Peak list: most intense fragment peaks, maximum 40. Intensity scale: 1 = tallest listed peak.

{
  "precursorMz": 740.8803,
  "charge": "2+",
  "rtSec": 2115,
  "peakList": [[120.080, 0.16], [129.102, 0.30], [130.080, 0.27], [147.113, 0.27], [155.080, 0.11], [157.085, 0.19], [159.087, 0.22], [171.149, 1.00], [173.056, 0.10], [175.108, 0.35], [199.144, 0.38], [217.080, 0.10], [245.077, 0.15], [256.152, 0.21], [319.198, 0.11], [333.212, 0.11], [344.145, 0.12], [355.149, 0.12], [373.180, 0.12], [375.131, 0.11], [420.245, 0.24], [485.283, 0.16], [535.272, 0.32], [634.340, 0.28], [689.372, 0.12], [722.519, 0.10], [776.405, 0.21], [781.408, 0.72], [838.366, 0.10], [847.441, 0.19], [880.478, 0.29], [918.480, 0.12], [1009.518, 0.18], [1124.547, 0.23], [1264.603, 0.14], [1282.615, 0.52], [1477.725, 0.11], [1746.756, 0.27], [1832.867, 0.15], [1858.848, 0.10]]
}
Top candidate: VVGTDEVFVDTTAK [secure]
Elemental formula: C65H105N15O24; Calculated mass: 1479.7457 Da; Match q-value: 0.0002; Source protein: peptidylprolyl isomerase (LOC112293074, A0A2K1J8B9); Position in protein: 202-215; Neutral mass: 1479.746 Da; Order not shown by the fragments: G3-T4, T12-A13
Peak labels:
120.080  imm. F
129.102  y_1-H2O
147.113  y_1
171.149  a_2
199.144  b_2
217.080  int. TD
245.077  int. DE
319.198  y_3
344.145  int. DEV
420.245  y_4
535.272  y_5
634.340  y_6
781.408  y_7
880.478  y_8
1009.518  y_9
1124.547  y_10
1264.603  y_12-H2O
1282.615  y_12

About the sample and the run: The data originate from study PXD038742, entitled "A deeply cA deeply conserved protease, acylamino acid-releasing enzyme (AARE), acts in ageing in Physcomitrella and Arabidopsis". Sample details: organism: Physcomitrella patens. Proteolytic enzyme: trypsin. Measured on Q Exactive.